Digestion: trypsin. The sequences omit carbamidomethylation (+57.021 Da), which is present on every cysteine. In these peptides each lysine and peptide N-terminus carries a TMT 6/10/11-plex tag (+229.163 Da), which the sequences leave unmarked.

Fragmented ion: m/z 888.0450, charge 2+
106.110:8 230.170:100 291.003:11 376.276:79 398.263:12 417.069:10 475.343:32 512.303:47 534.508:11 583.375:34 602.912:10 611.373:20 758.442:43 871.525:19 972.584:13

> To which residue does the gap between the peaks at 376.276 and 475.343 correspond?
The separation is 99.067, consistent with valine (V) at residue mass 99.068.

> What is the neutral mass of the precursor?
That works out to 1774.075 Da: (m/z − 1.00728) × 2.

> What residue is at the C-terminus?
It is lysine (K).

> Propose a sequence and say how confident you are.
1) PANVFITATGVVK (prob. 0.99)

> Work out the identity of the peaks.
m/z 376.28: y1 +K
m/z 475.34: y2 +V
m/z 398.26: b2 +PA
m/z 512.30: b3 +N
m/z 611.37: b4 +V
m/z 758.44: b5 +F
m/z 871.53: b6 +I
m/z 972.58: b7 +T
m/z 583.38: a4
m/z 230.17: cleaved tag

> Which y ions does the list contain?
y1 and y2.

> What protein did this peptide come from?
Serine/threonine-protein kinase Nek6 (NEK6, Q9HC98), residues 175 to 187; number of other genes with the same peptide: 1.

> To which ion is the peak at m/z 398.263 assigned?
That's b2 at m/z 398.263, in other words the first 2 residues (PA), charge 1+.

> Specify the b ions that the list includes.
b2, b3, b4, b5, b6 and b7.